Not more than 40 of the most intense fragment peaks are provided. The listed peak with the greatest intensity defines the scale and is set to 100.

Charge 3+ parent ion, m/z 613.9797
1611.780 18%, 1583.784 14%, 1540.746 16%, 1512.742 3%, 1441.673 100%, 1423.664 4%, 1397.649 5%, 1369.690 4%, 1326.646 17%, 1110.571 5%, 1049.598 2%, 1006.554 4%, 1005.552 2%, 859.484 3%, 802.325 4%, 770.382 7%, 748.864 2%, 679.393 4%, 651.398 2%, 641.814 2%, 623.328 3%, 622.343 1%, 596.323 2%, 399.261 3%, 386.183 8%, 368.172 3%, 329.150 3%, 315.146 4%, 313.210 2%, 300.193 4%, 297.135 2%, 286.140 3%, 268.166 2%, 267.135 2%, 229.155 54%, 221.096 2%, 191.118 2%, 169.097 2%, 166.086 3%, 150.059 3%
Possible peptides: {"RREPTPPFETDDVAPL": "fairly confident"}
Modifications: none | Formula: C81H126N22O27 | Precursor mass error: +0.5 ppm | Bonds covered: 6 of 15 | Order not fixed by the main ion series: E3-E9, T10-D11, P15-L16
Annotation: {"int. AP": 169.097, "y2+": 229.155, "int. VAP": 268.166, "int. DVA": 286.140, "y3+": 300.193, "b2+": 313.210, "y4+": 399.261, "b5-H2O+": 622.343, "b5-NH3+": 623.328, "b9+": 1110.571, "b11+": 1326.646, "b12-H2O+": 1423.664, "b12+": 1441.673, "a13+": 1512.742, "b13+": 1540.746, "a14+": 1583.784, "b14+": 1611.780}

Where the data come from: The sample was taken from Caenorhabditis elegans. Meiotic nuclei isolated from young adults; anti-HA immunoprecipitation of SYP-4::HA, SDS-PAGE, in-gel trypsin or chymotrypsin digestion; nanoLC C18 (HSS T3) coupled to Orbitrap Fusion Lumos, positive mode, data-dependent MS/MS; Mascot search with phospho (STY). Sample conditions: strain: syp-4::ha(ie29); gfp::cosa-1(meIs8); genotype: HA-tagged SYP-4, GFP-tagged COSA-1; material: meiotic nuclei from germline; time: young adult (48 hours after L1); medium: peptone-enriched nematode growth medium with E. coli OP50; treatment: bait: anti-HA antibody (SYP-4::HA); extract: anti-HA immunoprecipitation, in-gel digestion. Proteins were digested with chymotrypsin.